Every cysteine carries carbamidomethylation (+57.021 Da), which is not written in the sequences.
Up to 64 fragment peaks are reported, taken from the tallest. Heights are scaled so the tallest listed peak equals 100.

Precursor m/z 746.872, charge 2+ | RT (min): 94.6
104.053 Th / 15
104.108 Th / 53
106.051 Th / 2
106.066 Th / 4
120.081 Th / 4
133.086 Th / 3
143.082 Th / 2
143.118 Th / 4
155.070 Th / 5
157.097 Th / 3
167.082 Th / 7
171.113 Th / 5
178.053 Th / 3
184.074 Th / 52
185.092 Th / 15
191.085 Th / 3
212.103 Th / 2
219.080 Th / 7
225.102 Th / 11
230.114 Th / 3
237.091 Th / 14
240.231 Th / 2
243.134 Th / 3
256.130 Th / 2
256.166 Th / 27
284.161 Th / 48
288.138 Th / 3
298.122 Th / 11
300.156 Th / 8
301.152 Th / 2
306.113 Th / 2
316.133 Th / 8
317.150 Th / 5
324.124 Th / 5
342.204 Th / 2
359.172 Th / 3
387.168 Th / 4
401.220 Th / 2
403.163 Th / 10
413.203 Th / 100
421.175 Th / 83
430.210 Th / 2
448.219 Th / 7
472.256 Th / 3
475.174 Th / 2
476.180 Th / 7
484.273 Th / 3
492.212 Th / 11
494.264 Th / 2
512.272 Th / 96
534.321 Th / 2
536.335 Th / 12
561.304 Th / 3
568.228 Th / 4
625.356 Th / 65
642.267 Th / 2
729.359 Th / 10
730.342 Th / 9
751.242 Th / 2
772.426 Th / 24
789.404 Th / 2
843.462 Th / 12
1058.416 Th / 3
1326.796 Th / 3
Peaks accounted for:
106.051,y1+ +S
237.091,y2+ +M
324.124,y3+ +S
421.175,y4+ +P
492.212,y5+ +A
284.161,b3+ +[Acetyl]-AGL
413.203,b4+ +E
512.272,b5+ +V
625.356,b6+ +L
772.426,b7+ +F
843.462,b8+ +A
219.080,y2-H2O+
306.113,y3-H2O+
403.163,y4-H2O+
494.264,b5-H2O+
143.082,a2+
256.166,a3+
143.118,internal-GL-CO
157.097,internal-PS-CO
167.082,internal-PS-H2O
171.113,internal-GL
185.092,internal-PS
212.103,internal-ASA-H2O
230.114,internal-ASA
243.134,internal-LE
256.130,internal-APS
298.122,internal-PSM-H2O
300.156,internal-GLE
301.152,internal-ASAA
316.133,internal-PSM
342.204,internal-LEV
387.168,internal-APSM
104.053,Imm-M
120.081,Imm-F
First choice: [Acetyl]-AGLEVLFASAAPSMS
Match confidence: 0.99
Mods: acetylation on the N-terminus
Elemental formula: C66H105N15O22S
Matched intensity: 73%
Backbone bonds with an ion: 11 of 14
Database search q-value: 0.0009
Organism: Mus musculus
Neutral mass: 1491.729 Da
Order not fixed by the main ion series: A1-L3, S9-A10

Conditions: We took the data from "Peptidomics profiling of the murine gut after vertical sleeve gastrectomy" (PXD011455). The sample derives from Mus musculus. Peptides analyzed as is, no protease digest. Instrument | Q Exactive.